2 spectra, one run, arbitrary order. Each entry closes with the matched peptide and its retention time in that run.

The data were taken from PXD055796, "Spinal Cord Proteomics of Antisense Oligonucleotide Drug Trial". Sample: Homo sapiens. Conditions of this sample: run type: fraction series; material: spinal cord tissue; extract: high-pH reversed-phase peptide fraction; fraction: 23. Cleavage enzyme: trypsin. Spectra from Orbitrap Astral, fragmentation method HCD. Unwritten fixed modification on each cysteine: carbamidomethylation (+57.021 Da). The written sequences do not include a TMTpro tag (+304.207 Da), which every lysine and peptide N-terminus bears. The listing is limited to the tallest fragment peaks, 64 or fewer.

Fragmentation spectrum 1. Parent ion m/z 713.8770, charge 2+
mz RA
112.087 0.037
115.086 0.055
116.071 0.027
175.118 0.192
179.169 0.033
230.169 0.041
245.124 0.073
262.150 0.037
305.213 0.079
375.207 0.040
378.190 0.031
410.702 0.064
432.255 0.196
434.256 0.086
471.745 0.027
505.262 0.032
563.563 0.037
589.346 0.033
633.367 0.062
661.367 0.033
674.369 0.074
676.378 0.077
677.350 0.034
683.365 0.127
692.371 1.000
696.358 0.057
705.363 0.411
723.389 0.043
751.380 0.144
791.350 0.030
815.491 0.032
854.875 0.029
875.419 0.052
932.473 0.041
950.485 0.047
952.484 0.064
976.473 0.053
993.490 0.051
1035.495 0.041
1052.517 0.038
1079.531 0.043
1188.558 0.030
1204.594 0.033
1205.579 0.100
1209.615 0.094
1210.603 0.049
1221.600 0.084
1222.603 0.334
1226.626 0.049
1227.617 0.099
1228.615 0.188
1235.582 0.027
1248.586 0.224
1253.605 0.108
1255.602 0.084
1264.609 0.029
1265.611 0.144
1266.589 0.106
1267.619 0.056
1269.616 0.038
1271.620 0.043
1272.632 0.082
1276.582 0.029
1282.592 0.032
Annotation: 705.363 = precursor-NH3++, 432.255 = y4, 175.118 = y1, 751.380 = b4, 434.256 = b1, 305.213 = cleaved tag, 676.378 = y6, 245.124 = y2-NH3, 976.473 = y9-NH3, 875.419 = y8-NH3, 993.490 = y9, 723.389 = a4, 1035.495 = b7-NH3, 1052.517 = b7, 112.087 = imm(R-NH3), 262.150 = y2, 589.346 = y5
Candidate: ETSESR(+0.98)GISR
Chance of being right: 85%
Eluted at 1.6 min

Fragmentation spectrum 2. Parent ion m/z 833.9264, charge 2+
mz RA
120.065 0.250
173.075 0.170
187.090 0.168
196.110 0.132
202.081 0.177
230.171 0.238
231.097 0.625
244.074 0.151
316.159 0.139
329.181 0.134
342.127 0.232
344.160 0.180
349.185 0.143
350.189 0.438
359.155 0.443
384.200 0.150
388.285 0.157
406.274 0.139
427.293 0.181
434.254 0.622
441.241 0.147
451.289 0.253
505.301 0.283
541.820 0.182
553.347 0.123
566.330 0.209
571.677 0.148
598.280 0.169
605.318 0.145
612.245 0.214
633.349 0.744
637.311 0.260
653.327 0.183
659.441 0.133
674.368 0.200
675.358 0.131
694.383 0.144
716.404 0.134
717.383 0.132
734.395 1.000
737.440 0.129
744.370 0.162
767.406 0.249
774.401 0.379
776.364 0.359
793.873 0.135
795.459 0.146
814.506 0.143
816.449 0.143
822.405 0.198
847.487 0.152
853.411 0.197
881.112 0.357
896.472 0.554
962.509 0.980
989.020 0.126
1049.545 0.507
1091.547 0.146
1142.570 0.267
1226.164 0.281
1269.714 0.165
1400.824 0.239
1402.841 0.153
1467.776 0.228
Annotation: 734.395 = b4, 962.509 = b6, 633.349 = b3, 231.097 = y2-H2O, 434.254 = b1, 1049.545 = b7, 359.155 = y3-H2O, 505.301 = b2, 120.065 = y1, 847.487 = b5, 329.181 = SQI internal, 716.404 = b4-H2O, 717.383 = b4-NH3
Candidate: EAQTLDSQIQET
Chance of being right: 99%
Eluted at 4.8 min